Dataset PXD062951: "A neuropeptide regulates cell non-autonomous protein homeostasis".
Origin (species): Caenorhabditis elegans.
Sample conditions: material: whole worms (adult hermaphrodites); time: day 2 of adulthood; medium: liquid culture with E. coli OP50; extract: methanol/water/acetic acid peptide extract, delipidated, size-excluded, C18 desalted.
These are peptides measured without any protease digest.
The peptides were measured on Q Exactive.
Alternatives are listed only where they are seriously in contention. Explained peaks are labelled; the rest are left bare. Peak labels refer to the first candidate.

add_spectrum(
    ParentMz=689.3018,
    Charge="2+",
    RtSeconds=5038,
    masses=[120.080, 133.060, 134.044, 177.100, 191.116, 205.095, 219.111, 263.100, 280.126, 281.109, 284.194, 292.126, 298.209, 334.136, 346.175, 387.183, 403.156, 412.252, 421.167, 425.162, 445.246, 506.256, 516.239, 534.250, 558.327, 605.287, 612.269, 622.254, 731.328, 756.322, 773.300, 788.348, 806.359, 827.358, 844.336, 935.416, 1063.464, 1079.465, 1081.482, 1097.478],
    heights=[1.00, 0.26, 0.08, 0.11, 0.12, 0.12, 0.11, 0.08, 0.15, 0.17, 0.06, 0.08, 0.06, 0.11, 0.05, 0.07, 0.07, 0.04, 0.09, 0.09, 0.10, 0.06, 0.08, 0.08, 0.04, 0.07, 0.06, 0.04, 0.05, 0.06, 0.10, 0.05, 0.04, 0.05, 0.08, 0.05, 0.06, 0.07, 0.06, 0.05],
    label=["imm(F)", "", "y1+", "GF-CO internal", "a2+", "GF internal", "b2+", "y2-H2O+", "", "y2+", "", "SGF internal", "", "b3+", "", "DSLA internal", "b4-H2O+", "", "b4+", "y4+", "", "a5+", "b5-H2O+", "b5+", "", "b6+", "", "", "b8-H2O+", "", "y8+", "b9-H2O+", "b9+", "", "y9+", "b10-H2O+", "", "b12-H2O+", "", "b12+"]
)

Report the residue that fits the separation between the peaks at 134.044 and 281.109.
The distance between the peaks is 147.065, which fits the residue mass of phenylalanine (F), 147.068.

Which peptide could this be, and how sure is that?
* AFDSLAGSGFSGFD | 99%

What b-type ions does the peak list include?
b2, b3, b4, b5, b6, b9 and b12.